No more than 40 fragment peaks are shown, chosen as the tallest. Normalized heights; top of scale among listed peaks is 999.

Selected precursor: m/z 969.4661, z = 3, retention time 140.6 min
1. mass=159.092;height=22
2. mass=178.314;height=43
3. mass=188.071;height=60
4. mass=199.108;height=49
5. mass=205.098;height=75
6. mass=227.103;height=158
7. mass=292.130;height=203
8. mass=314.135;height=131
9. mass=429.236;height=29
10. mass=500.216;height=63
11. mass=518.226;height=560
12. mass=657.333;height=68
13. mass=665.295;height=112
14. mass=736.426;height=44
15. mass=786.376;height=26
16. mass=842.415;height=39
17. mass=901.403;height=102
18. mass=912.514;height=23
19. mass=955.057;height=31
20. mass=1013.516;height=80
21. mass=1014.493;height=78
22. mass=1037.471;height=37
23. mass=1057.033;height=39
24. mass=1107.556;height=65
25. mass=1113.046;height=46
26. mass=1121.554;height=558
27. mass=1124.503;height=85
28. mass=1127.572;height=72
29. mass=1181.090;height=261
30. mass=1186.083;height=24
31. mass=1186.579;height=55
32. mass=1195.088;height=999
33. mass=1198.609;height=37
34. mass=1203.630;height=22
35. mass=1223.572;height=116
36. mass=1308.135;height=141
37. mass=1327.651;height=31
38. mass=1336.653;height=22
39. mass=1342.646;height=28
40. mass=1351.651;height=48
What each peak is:
159.092 → immonium W
199.108 → int(PE-CO)
205.098 → y1
227.103 → int(PE)
292.130 → y2
314.135 → int(PES)
500.216 → y4-H2O
518.226 → y4
657.333 → b6
665.295 → y5
786.376 → b7
842.415 → b15++
901.403 → b8
1013.516 → b18++
1014.493 → b9
1037.471 → y8
1057.033 → b19++
1113.046 → b20-NH3++
1121.554 → b20++
1124.503 → y9
1127.572 → b10
1186.083 → b21-H2O++
1186.579 → b21-NH3++
1195.088 → b21++
1198.609 → b11
1223.572 → y10
1308.135 → b23++
1327.651 → b12
1336.653 → y11
1342.646 → b24-H2O++
1351.651 → b24++
Sequence: ARSNLDEDIIAEENIVSRSEFPESW
ID confidence: 0.99
Modifications: none
Share of listed intensity explained: 88%
Cleavages seen: 17 of 24
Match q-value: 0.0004
Protein match: Complement C3 (C3, P01024)
Taxon: Homo sapiens
Precursor neutral mass: 2905.376 Da
Residues whose order the peaks leave open: A1-D6, E13-N14, P22-E23

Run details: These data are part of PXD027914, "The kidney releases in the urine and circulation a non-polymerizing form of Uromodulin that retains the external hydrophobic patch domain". Sample from Homo sapiens. Experimental condition: method: Orbitrap Fusion Lumos, chymotrypsin digest, EThcD. enzyme=chymotrypsin. MS2 fragmentation method: HCD.